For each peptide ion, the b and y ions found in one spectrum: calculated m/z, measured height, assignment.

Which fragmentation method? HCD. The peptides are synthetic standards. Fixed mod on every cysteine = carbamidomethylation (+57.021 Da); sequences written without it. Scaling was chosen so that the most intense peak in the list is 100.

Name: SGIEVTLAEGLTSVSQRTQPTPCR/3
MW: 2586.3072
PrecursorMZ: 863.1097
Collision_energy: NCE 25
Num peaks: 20
175.119 4 y1
258.145 16 b3
387.187 31 b4
486.256 23 b5
587.304 15 b6
615.804 8 y10²⁺
708.854 7 y12²⁺
758.361 6 y6
759.378 15 y13²⁺
771.425 8 b8
815.920 12 y14²⁺
844.431 56 y15²⁺
900.467 11 b9
908.952 38 y16²⁺
944.471 80 y17²⁺
1001.013 41 y18²⁺
1051.537 100 y19²⁺
1070.573 15 b11
1101.071 34 y20²⁺
1165.592 22 y21²⁺

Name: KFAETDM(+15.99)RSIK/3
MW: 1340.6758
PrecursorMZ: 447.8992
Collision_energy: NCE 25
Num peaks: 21
147.113 11 y1
260.197 1 y2
276.171 2 b2
325.686 56 y5²⁺
347.208 1 b3
347.229 1 y3
383.200 1 y6²⁺
433.724 7 y7²⁺
476.250 2 b4
498.245 7 y8²⁺
503.330 1 y4
533.763 45 y9²⁺
541.750 5 b9²⁺
598.292 13 b10²⁺
607.298 100 y10²⁺
650.365 2 y5
692.325 17 b6
765.392 2 y6
866.440 2 y7
995.483 2 y8
1066.520 1 y9

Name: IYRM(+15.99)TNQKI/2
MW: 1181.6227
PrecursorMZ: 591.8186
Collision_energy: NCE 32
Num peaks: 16
132.102 4 y1
260.197 52 y2
277.155 11 b2
375.694 7 y6²⁺
388.255 4 y3
398.195 15 b6²⁺
433.256 19 b3
462.224 17 b7²⁺
526.271 16 b8²⁺
535.277 63 y8²⁺
580.291 6 b4
681.339 17 b5
750.381 6 y6
795.382 69 b6
923.440 100 b7
1069.546 5 y8

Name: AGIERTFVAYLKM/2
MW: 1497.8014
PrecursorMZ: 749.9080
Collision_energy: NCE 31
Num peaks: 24
150.058 4 y1
242.150 2 b3
278.153 85 y2
388.208 2 b7²⁺
391.237 18 y3
437.743 8 b8²⁺
473.261 23 b9²⁺
527.294 3 b5
554.301 9 y4
554.793 8 b10²⁺
564.815 1 y9²⁺
611.335 3 b11²⁺
625.338 6 y5
628.341 1 b6
629.337 1 y10²⁺
675.382 3 b12²⁺
724.406 2 y6
775.410 7 b7
874.478 20 b8
945.515 60 b9
1108.579 79 b10
1128.623 1 y9
1221.663 100 b11
1349.758 2 b12

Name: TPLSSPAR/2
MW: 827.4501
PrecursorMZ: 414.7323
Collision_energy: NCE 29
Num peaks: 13
175.119 8 y1
199.108 23 b2
215.624 1 y4²⁺
312.192 11 b3
315.682 2 y6²⁺
343.209 11 y3
364.208 100 y7²⁺
399.224 4 b4
430.241 23 y4
486.256 1 b5
517.273 99 y5
630.357 65 y6
727.410 11 y7

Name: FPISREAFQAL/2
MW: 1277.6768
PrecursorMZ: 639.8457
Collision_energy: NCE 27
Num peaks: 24
132.102 21 y1
203.139 44 y2
245.128 29 b2
331.198 13 y3
358.213 6 b3
401.216 5 b7²⁺
445.245 2 b4
461.243 5 y8²⁺
474.751 7 b8²⁺
478.266 8 y4
538.780 100 b9²⁺
549.303 2 y5
566.311 54 y10²⁺
574.298 64 b10²⁺
601.346 6 b5
730.388 7 b6
801.425 38 b7
834.447 4 y7
921.479 39 y8
948.494 54 b8
1034.563 45 y9
1076.552 54 b9
1131.616 14 y10
1147.589 15 b10

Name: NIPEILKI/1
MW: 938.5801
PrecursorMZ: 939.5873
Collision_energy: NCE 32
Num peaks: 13
132.102 3 y1
228.134 34 b2
260.197 41 y2
325.187 8 b3
373.281 27 y3
454.230 33 b4
486.365 17 y4
567.314 38 b5
615.408 2 y5
680.398 15 b6
712.460 100 y6
808.493 3 b7
825.544 3 y7

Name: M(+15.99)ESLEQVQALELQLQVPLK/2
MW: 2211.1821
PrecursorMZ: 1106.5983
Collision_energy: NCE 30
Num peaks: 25
147.113 12 y1
260.197 5 y2
277.085 56 b2
357.250 100 y3
364.117 31 b3
456.318 27 y4
477.201 14 b4
584.377 13 y5
606.244 27 b5
697.461 16 y6
734.303 22 b6
825.519 14 y7
833.371 17 b7
938.603 18 y8
961.430 7 b8
1032.467 8 b9
1067.646 27 y9
1145.551 6 b10
1180.730 25 y10
1251.767 33 y11
1379.826 44 y12
1387.677 6 b12
1478.894 25 y13
1606.953 12 y14
1735.995 9 y15

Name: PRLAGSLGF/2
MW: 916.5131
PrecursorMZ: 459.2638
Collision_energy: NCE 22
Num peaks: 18
166.086 53 y1
223.108 88 y2
254.161 3 b2
291.672 2 b6²⁺
336.192 7 y3
348.214 7 b7²⁺
367.245 2 b3
376.724 18 b8²⁺
423.224 1 y4
438.282 6 b4
480.245 1 y5
495.304 4 b5
551.282 1 y6
582.336 25 b6
664.366 2 y7
695.420 100 b7
752.441 71 b8
820.468 1 y8

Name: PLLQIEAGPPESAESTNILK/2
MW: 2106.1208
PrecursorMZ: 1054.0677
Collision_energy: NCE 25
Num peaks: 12
211.144 12 b2
260.197 12 y2
452.287 46 b4
565.371 43 b5
694.413 29 b6
765.451 48 b7
822.472 44 b8
1285.663 100 y12
1342.685 73 y13
1413.722 31 y14
1542.765 39 y15
1655.849 10 y16